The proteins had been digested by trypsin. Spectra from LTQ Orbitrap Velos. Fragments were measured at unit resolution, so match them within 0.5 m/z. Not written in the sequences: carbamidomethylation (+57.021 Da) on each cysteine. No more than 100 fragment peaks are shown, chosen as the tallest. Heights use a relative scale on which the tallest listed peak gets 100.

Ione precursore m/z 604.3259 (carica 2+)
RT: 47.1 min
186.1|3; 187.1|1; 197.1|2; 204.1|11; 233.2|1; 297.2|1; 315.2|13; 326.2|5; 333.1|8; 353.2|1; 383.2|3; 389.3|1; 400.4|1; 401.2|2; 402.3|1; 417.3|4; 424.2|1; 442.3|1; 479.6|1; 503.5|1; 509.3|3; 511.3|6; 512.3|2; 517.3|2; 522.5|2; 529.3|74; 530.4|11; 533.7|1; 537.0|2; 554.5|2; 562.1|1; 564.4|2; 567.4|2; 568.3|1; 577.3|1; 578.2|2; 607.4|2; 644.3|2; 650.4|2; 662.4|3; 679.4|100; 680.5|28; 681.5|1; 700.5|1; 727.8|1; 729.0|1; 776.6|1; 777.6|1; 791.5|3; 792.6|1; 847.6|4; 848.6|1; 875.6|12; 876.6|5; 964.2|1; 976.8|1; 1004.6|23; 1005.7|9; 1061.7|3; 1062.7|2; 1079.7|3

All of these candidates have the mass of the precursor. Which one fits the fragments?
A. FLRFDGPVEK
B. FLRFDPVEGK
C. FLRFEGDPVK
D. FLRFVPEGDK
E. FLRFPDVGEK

The answer is B, FLRFDPVEGK. b and y ion matches: 8 for A, 12 for B, 6 for C, 6 for D and 9 for E.

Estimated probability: 0.99
Fragment matches: 204.1 (y2) | 315.2 (y3-H2O) | 333.1 (y3) | 417.3 (b3) | 511.3 (y5-H2O) | 529.3 (y5) | 530.4 (y5 M+1) | 662.4 (b5-NH3) | 679.4 (b5) | 680.5 (b5 M+1) | 791.5 (y7) | 792.6 (y7 M+1) | 847.6 (a7) | 875.6 (b7) | 876.6 (b7 M+1) | 1004.6 (b8) | 1005.7 (b8 M+1) | 1061.7 (b9) | 1062.7 (b9 M+1)